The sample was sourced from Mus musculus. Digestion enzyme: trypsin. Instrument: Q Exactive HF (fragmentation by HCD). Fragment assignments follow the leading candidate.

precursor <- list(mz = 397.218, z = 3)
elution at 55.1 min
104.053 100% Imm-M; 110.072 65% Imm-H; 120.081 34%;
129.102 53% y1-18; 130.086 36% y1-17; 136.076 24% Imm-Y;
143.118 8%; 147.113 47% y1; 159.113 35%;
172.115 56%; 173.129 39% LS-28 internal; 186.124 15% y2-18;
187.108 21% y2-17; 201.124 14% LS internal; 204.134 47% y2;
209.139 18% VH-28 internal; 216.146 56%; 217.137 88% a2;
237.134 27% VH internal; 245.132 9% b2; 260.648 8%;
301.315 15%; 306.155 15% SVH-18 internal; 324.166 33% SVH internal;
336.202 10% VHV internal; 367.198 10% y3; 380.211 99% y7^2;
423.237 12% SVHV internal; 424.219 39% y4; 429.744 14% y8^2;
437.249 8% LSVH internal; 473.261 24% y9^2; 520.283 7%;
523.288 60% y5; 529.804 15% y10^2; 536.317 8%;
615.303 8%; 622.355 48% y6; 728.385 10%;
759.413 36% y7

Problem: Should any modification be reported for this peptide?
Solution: The answer is no.

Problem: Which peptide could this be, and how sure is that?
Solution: {"MLSVHVVGYGK": "99%"}

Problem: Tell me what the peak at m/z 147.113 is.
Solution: You are looking at y1 at m/z 147.113, which corresponds to the last residue (K), charge 1+.

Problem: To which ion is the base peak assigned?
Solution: m/z 104.053: Imm-M, the immonium ion of methionine.

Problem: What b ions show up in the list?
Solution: b2.